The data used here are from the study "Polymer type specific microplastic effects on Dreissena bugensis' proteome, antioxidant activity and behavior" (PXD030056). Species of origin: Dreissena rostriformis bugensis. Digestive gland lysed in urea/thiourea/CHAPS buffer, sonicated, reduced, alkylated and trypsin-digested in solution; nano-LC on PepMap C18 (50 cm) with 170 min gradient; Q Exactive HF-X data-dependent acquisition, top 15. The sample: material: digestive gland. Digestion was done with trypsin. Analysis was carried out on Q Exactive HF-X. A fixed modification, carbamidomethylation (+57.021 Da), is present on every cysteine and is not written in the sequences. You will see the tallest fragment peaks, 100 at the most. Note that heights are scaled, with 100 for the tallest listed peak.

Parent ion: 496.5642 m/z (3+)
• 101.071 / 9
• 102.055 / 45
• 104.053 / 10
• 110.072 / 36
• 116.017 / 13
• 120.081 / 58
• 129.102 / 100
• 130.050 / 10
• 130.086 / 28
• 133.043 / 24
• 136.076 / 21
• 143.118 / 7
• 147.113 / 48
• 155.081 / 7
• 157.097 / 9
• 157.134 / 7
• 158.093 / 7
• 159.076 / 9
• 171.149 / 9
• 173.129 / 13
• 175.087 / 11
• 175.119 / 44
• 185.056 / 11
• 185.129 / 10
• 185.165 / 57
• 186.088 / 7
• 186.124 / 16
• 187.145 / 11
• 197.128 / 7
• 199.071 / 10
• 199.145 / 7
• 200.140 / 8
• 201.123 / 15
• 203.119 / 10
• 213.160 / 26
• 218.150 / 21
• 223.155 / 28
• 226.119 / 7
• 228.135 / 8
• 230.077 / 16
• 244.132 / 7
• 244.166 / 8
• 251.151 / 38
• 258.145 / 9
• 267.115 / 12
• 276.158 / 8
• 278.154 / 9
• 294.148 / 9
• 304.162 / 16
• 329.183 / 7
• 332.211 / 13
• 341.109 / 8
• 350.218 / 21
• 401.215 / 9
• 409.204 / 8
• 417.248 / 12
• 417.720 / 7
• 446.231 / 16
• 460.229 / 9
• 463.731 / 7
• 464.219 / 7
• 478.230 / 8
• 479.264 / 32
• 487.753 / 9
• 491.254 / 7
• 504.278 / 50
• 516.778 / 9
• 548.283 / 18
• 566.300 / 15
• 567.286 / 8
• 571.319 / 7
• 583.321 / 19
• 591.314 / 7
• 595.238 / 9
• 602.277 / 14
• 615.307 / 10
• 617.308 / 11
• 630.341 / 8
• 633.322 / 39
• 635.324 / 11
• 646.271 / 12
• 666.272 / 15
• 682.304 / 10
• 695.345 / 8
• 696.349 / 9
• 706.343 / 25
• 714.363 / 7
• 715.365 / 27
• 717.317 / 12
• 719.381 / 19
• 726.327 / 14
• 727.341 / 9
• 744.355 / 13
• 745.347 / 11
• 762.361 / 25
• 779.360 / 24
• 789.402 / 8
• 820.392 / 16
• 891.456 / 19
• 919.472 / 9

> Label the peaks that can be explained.
E immonium = 102.055, H immonium = 110.072, C(cam) immonium = 133.043, y1-NH3+ = 158.093, y1+ = 175.119, a2+ = 223.155, y4-NH3++ = 244.132, b2+ = 251.151, y2+ = 304.162, b3-H2O+ = 332.211, b3+ = 350.218, y3+ = 417.248, b4+ = 479.264, y4+ = 504.278, b5-H2O+ = 548.283, b5+ = 566.300, y5-H2O+ = 615.307, y5+ = 633.322, b6+ = 726.327, y6-H2O+ = 744.355, y6-NH3+ = 745.347, y6+ = 762.361

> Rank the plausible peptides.
HIVESCEESLER
Certainty: 0.99
Next best: n/a